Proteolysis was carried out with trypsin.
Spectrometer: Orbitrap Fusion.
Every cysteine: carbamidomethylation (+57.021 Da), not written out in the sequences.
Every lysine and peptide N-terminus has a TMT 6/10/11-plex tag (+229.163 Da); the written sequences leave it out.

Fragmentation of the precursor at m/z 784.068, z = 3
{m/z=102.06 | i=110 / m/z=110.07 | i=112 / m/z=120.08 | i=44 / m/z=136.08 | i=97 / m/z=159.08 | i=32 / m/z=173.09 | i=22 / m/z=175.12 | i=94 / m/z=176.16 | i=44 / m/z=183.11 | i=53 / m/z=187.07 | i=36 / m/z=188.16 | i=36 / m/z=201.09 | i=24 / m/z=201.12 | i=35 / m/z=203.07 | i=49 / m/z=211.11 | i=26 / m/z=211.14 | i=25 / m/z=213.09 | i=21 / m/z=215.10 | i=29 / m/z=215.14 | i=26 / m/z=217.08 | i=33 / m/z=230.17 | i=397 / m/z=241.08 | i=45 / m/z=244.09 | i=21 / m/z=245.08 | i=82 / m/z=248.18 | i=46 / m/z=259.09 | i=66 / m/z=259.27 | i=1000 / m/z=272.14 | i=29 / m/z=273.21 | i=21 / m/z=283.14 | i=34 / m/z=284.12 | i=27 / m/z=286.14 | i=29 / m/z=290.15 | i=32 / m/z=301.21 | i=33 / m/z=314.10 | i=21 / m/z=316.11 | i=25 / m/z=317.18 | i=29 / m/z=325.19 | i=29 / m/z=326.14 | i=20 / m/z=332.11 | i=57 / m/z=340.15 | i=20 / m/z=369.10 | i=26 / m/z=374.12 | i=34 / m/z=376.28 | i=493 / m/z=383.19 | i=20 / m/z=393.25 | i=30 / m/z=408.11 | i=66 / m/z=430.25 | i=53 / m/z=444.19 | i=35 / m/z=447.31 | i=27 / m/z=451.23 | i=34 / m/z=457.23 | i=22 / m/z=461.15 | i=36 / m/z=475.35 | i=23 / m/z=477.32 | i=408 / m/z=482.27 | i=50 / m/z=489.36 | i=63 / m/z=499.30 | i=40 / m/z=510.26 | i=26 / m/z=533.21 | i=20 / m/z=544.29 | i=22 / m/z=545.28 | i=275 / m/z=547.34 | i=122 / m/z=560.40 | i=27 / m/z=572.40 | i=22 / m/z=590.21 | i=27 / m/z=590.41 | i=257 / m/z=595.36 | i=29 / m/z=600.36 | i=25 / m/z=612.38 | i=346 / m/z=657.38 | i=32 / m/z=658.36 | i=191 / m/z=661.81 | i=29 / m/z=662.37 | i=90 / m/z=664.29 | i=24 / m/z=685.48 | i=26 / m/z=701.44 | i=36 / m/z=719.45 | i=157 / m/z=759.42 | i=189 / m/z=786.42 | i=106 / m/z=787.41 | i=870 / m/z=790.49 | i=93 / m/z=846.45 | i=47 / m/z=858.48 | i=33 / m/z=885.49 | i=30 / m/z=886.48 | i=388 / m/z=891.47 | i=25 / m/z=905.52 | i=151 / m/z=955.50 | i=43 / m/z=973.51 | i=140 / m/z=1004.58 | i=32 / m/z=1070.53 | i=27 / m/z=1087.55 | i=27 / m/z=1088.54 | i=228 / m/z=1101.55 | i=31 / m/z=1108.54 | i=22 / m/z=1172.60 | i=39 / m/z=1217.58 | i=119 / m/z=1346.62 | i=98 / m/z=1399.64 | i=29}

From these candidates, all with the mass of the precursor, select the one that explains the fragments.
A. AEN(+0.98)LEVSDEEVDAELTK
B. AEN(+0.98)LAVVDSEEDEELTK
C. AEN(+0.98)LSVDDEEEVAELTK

A fits best. Matching the b and y ions to the spectrum gives 17 for A, 8 for B and 9 for C.

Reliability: 0.99
Peak assignments: imm(E) = 102.06, int DA-CO = 159.08, int AE-CO = 173.09, int DA = 187.07, int AE = 201.09, int SD = 203.07, int VD = 215.10, int LT = 215.14, int EN(+0.98)-CO = 217.08, cleaved tag = 230.17, int EE-H2O = 241.08, int EN(+0.98) = 245.08, int EE = 259.09, a1 = 273.21, int VDA = 286.14, b1 = 301.21, int SDE-H2O = 314.10, int DAE = 316.11, int SDE = 332.11, int DEE = 374.12, y1 = 376.28, b2 = 430.25, int N(+0.98)LEV = 457.23, int SDEE = 461.15, y2 = 477.32, b3 = 545.28, y3-H2O = 572.40, y3 = 590.41, b4 = 658.36, y4-H2O = 701.44, y4 = 719.45, b5 = 787.41, y5 = 790.49, a6 = 858.48, b6 = 886.48, y6 = 905.52, b7-H2O = 955.50, b7 = 973.51, y7 = 1004.58, b8-H2O = 1070.53, b8 = 1088.54, b9 = 1217.58, b10 = 1346.62